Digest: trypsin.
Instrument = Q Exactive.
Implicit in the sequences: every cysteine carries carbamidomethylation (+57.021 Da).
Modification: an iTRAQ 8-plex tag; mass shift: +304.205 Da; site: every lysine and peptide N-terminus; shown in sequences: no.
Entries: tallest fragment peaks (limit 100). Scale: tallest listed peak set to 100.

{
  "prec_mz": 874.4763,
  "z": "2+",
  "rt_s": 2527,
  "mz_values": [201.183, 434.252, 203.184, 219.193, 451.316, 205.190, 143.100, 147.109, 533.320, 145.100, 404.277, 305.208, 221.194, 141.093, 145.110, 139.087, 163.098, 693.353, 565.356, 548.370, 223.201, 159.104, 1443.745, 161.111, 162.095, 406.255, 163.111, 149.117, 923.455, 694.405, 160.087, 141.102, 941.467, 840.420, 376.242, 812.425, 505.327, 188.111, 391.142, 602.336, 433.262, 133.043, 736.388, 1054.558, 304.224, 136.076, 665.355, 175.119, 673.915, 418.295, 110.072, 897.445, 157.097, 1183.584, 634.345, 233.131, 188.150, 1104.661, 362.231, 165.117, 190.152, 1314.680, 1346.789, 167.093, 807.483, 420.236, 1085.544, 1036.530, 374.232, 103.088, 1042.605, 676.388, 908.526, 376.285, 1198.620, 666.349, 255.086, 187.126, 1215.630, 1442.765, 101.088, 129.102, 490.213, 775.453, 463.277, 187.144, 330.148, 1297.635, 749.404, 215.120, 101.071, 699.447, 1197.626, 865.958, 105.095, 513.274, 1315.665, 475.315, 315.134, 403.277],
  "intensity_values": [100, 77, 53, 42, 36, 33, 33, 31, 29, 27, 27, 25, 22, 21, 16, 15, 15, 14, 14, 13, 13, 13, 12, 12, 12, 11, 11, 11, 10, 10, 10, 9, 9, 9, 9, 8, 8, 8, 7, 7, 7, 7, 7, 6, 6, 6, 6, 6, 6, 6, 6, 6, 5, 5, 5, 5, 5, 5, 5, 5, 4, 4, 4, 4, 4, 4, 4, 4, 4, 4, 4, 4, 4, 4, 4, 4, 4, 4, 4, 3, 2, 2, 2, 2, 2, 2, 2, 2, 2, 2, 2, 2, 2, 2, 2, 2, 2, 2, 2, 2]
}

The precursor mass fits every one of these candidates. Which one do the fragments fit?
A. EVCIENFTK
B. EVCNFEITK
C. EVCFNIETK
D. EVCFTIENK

Option: D; peptide: EVCFTIENK. Matched b and y ions: 8 for A, 7 for B, 9 for C and 15 for D.

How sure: 0.99
Peak labels: 133.043 Imm-C(cam), 305.208 whole tag, 406.255 a_1, 434.252 b_1, 451.316 y_1, 505.327 a_2, 533.320 b_2, 565.356 y_2, 665.355 a_3, 676.388 y_3-H2O, 693.353 b_3, 694.405 y_3, 807.483 y_4, 812.425 a_4, 840.420 b_4, 865.958 prec-NH3 2+, 908.526 y_5, 923.455 b_5-H2O, 941.467 b_5, 1036.530 b_6-H2O, 1054.558 b_6, 1183.584 b_7, 1197.626 y_7-H2O, 1198.620 y_7-NH3, 1215.630 y_7, 1297.635 b_8, 1314.680 y_8